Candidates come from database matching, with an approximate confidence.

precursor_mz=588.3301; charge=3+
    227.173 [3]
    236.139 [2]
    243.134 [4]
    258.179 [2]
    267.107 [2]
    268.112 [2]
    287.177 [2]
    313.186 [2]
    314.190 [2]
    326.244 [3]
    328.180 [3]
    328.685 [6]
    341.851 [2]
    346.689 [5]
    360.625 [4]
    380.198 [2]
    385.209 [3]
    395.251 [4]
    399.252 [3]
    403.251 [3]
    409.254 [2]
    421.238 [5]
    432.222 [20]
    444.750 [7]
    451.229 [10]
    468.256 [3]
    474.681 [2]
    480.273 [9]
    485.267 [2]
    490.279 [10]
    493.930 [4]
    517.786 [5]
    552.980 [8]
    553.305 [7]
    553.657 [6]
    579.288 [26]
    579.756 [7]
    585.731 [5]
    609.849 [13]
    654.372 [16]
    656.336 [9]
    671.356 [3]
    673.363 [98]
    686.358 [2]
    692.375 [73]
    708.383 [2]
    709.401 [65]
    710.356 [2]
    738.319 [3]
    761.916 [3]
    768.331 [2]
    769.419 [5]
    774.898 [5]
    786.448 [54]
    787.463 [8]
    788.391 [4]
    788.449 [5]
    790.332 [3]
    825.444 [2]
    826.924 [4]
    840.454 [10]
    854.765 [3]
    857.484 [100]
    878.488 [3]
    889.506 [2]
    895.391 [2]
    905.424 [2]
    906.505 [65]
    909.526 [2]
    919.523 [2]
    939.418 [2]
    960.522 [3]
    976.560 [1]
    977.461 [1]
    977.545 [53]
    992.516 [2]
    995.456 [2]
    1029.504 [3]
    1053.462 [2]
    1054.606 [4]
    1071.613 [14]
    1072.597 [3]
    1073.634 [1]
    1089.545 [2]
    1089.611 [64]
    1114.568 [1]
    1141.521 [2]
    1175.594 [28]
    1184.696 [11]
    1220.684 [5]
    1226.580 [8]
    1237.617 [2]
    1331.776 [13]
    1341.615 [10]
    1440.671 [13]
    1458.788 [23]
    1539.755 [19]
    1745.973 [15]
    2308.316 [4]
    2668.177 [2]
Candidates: {"HELAQLK[hydroxyisobutyryl]ALQLEGAR": "90%"}
Calculated monoisotopic mass: 1761.9737 Da
Share of listed intensity explained: 57%
Species: Mus musculus
Matched peaks: 243.134 = int. EL | 267.107 = b_2+ | 313.186 = int. LAQ | 328.180 = y_6-H2O++ | 346.689 = b_6++ | 380.198 = b_3+ | 385.209 = y_7-NH3++ | 432.222 = y_4+ | 444.750 = b_7-H2O++ | 451.229 = b_4+ | 480.273 = b_8-H2O++ | 579.288 = b_5+ | 609.849 = b_10++ | 656.336 = y_6-NH3+ | 673.363 = y_6+ | 692.375 = b_6+ | 769.419 = y_7-NH3+ | 786.448 = y_7+ | 840.454 = y_8-NH3+ | 857.484 = y_8+ | 906.505 = b_7+ | 960.522 = b_8-NH3+ | 977.545 = b_8+ | 1054.606 = y_9-NH3+ | 1071.613 = y_9+ | 1072.597 = b_9-H2O+ | 1184.696 = y_10+ | 1331.776 = b_11+

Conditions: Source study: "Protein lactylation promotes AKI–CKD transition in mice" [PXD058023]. The sample was taken from Mus musculus. Recorded for this sample: material: kidney. The peptides result from digestion with trypsin. Run on timsTOF Pro. Peaks come from MaxQuant's processed lists, in which most multiply charged fragments are given as 1+.